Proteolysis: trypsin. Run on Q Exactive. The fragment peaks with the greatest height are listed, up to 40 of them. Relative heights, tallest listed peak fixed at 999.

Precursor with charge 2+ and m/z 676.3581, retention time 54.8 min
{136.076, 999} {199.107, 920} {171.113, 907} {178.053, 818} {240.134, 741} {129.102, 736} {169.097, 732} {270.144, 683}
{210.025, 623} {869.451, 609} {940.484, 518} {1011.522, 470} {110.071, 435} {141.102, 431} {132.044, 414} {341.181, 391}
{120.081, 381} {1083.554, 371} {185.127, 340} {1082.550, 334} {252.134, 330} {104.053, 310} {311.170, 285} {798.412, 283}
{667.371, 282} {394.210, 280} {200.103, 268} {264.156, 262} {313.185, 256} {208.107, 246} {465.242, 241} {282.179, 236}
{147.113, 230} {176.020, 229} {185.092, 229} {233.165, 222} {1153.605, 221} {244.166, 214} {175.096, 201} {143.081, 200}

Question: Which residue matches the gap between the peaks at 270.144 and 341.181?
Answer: The gap is 71.037, which matches alanine (A), residue mass 71.037.

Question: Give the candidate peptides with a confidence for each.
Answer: TPAAAAAMNLASPR[Label:13C(6)15N(4)]
Certainty: 99%

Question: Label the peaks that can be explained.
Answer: 104.053 [imm(M)] | 141.102 [PA-28 internal] | 143.081 [AA internal] | 169.097 [PA internal] | 171.113 [a2] | 185.092 [SP internal] | 185.127 [y1] | 199.107 [b2] | 240.134 [PAA internal] | 252.134 [b3-18] | 270.144 [b3] | 282.179 [y2] | 311.170 [PAAA internal] | 313.185 [a4] | 341.181 [b4] | 394.210 [b5-18] | 465.242 [b6-18] | 667.371 [y6] | 798.412 [y7] | 869.451 [y8] | 940.484 [y9] | 1011.522 [y10] | 1082.550 [y11] | 1083.554 [y11 M+1] | 1153.605 [y12]